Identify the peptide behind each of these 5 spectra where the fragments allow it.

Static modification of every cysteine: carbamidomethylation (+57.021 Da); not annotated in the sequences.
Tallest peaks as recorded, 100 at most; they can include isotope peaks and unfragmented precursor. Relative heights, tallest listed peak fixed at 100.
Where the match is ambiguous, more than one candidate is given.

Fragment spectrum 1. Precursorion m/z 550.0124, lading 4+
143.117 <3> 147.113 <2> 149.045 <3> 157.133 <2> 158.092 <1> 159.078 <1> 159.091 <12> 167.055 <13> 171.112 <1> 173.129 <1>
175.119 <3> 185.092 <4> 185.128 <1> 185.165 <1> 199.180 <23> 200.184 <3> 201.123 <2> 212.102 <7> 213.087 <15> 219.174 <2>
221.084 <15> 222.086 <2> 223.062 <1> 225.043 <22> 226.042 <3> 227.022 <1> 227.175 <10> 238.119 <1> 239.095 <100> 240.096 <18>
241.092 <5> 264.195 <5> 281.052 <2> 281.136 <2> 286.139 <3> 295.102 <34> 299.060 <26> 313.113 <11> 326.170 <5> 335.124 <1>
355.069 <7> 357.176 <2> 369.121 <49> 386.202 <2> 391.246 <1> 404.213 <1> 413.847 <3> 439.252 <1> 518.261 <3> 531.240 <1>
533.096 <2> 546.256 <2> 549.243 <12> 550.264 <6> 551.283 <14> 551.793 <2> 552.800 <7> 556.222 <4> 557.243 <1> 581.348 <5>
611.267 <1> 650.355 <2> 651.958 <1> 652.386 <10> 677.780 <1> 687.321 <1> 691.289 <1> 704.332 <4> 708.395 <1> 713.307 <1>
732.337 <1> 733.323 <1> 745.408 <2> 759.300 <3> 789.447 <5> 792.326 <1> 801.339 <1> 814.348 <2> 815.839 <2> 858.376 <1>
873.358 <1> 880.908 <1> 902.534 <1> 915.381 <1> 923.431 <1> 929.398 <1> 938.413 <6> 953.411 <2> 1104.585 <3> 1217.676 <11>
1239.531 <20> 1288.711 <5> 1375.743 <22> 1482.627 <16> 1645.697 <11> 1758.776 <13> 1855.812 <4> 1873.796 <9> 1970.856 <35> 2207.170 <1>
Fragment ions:
147.113: y1
159.091: Imm-W
199.180: a2
200.184: a2 iso1
227.175: b2
326.170: internal-LPD
386.202: y3-H2O
404.213: y3
439.252: b4
546.256: internal-PDIYG
611.267: y10-H2O++
704.332: y5
713.307: y11++
732.337: internal-PDIYGW
814.348: y13-H2O++
1239.531: y10
1482.627: y12
1645.697: y13
1758.776: y14
1855.812: y15-H2O
1873.796: y15
1970.856: y16
Match: LLPDIYGWPVATENWEQK with a calcium ion in place of two protons (+37.947 Da) (unlocalised) (probable)
Source protein: Neprilysin (MME, P08473); Precursor neutral mass: 2196.020 Da

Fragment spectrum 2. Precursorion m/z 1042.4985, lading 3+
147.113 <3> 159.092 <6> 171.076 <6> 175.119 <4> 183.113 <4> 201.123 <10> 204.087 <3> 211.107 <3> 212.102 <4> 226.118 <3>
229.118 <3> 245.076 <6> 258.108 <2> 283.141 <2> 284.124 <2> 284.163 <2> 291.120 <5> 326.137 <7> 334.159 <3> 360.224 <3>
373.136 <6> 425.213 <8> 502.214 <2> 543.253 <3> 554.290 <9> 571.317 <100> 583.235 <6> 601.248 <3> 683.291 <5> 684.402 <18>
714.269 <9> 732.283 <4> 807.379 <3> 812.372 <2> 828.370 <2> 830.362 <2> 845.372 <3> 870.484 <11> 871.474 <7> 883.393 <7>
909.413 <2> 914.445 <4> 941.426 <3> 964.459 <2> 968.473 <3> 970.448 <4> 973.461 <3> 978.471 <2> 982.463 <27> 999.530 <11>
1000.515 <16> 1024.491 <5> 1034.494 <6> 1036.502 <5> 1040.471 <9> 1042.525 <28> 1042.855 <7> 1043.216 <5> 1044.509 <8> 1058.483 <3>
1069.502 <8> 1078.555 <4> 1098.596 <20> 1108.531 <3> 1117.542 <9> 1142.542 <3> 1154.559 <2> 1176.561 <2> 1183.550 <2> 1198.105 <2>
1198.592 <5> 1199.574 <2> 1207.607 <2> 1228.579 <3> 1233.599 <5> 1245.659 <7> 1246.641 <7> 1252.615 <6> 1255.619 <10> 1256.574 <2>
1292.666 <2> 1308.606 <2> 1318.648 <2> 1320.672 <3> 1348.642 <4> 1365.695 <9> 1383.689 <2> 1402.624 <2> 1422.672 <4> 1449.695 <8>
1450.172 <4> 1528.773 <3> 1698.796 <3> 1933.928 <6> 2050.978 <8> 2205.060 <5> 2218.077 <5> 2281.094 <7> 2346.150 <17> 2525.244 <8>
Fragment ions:
147.113: y1
159.092: Imm-W
201.123: a2
211.107: b2-H2O
212.102: internal-PN
229.118: b2
245.076: internal-DE
258.108: internal-EQ
326.137: b3-H2O
360.224: y3
373.136: internal-DEQ
425.213: internal-PNNV
554.290: y5-NH3
571.317: y5
583.235: b5-H2O
601.248: b5
684.402: y6
714.269: b6-H2O
732.283: b6
845.372: b7
870.484: y7
999.530: y8
1034.494: y17++
1036.502: precursor-H2O+++
1040.471: b9-H2O
1058.483: b9
1098.596: y9
1245.659: y10
1318.648: y22-NH3++
2050.978: y17-NH3
2281.094: y19
2525.244: y21
Match: EVDEQMLNVQNKN[Deamidated]SSYFVEWIPNNVK (possible); alternatively EVDEQMLNVQN[Deamidated]KNSSYFVEWIPNNVK (possible)
Localization is not certain.
Precursor neutral mass: 3124.474 Da

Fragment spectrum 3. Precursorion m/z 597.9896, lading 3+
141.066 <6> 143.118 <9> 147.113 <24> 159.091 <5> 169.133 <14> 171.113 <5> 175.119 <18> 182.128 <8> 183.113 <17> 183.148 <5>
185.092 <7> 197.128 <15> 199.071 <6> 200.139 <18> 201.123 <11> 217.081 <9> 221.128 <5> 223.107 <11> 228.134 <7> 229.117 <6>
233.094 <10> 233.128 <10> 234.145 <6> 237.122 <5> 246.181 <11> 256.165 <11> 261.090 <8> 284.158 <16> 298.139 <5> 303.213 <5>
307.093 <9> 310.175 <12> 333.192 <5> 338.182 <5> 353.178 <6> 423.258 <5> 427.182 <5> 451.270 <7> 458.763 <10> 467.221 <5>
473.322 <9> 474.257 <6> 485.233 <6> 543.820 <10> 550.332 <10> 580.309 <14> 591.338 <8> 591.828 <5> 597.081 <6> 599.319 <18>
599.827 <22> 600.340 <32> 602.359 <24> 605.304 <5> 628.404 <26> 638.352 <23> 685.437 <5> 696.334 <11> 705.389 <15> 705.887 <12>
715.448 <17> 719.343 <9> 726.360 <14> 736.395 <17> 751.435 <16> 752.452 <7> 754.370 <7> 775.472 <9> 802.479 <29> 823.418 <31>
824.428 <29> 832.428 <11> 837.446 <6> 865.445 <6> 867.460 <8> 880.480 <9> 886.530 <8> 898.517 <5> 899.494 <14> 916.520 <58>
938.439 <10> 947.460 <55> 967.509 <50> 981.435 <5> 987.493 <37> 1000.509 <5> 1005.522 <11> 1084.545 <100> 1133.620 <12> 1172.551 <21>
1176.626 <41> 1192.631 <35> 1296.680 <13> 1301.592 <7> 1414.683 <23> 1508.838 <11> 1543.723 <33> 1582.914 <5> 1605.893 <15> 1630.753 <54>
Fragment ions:
147.113: y1
628.404: y5
705.389: y11++
705.887: y11++ iso1
775.472: y6
823.418: b14++
1005.522: y8
1133.620: y9
1296.680: y10
1508.838: y12
1605.893: y13
Match: ADPVLYKDDFPEK[Methyl]LK (unlikely); alternatively ADPVLYKDDFPE[Methyl]KLK (unlikely)
Localization is not certain.
Precursor neutral mass: 1790.947 Da

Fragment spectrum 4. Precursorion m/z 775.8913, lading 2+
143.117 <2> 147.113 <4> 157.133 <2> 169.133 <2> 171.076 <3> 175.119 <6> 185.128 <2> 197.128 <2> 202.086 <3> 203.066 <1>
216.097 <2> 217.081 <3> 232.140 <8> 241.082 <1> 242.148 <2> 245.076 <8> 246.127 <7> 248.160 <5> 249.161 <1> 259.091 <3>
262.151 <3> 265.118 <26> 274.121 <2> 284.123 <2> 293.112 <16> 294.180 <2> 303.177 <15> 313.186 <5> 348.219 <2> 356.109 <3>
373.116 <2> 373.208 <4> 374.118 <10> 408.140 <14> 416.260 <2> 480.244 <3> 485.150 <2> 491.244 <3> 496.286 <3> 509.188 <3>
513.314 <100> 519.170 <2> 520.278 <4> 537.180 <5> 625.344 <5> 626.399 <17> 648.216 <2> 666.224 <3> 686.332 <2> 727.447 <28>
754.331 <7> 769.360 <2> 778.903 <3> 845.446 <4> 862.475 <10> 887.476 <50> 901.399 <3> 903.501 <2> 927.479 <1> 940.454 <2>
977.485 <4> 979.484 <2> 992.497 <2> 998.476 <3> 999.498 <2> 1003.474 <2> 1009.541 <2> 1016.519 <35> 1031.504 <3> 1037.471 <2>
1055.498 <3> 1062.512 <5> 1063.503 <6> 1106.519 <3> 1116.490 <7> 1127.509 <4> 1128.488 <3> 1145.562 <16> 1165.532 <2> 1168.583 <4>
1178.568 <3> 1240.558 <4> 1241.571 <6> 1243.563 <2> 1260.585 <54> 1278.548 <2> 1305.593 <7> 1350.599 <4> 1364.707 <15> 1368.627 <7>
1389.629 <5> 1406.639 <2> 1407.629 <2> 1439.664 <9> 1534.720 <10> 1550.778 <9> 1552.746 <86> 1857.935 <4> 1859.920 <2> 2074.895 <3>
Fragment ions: no ion series assigned
Match: no peptide assigned
Precursor neutral mass: 1549.768 Da

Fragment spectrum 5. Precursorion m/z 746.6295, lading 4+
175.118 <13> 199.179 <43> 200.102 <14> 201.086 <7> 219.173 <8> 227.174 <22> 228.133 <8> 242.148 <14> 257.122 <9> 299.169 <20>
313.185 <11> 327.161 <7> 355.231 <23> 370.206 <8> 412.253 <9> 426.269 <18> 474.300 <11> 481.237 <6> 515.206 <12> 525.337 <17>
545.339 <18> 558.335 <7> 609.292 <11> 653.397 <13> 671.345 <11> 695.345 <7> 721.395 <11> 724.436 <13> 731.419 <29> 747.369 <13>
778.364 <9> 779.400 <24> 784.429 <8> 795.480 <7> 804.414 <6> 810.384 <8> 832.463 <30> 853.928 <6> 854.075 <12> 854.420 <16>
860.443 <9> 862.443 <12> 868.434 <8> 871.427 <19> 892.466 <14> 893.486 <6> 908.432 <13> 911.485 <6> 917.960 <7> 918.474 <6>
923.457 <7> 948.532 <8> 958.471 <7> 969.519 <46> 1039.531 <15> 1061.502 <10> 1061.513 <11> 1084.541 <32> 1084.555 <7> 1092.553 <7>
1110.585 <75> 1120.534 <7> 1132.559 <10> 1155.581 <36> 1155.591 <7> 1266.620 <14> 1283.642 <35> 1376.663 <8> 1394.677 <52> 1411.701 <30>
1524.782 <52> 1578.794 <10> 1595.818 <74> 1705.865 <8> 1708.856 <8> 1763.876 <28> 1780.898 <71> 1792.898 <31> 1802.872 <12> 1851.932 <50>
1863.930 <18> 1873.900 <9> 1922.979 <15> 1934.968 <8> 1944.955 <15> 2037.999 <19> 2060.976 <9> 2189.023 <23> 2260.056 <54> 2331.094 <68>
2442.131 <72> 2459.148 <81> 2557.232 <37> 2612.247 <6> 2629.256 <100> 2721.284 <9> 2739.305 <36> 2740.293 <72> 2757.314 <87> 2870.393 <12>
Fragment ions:
175.118: y1
199.179: a2
200.102: internal-QA
227.174: b2
228.133: internal-VQ
242.148: internal-LQ
257.122: internal-QQ
299.169: internal-QAV
313.185: internal-LQA
355.231: b3
370.206: internal-LQQ
412.253: internal-LQAV
426.269: b4
474.300: y4
525.337: b5
545.339: y5
653.397: b6
724.436: b7
731.419: y6
832.463: y7
853.928: y15-NH3++
862.443: y15++
917.960: y17-NH3++
969.519: y8
1061.513: b10
1084.555: y9
1132.559: b11
1155.591: y10
1266.620: y11-NH3
1283.642: y11
1394.677: y12-NH3
1411.701: y12
1524.782: y13
1578.794: y14-NH3
1595.818: y14
1705.865: y15-H2O
1763.876: y16-NH3
1780.898: y16
1851.932: y17
1922.979: y18
2037.999: y19
2189.023: y20
2260.056: y21
2331.094: y22
2442.131: y23-NH3
2459.148: y23
2612.247: y25-NH3
2629.256: y25
2739.305: y26-H2O
2740.293: y26-NH3
2757.314: y26
2870.393: y27
Match: ILQAVQAAEDAAGQALQQADHTWATVVR, carrying a sodium ion in place of a proton (+21.982 Da) at an undetermined site (probable)
Source protein: Laminin subunit alpha-5 (LAMA5, O15230); Precursor neutral mass: 2982.489 Da

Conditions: The sample analysed here came from Homo sapiens. Conditions of this sample: material: kidney glomeruli (laser-microdissected, FFPE biopsy); clinical group: membranous nephropathy. Protease: trypsin. Acquired on Q Exactive.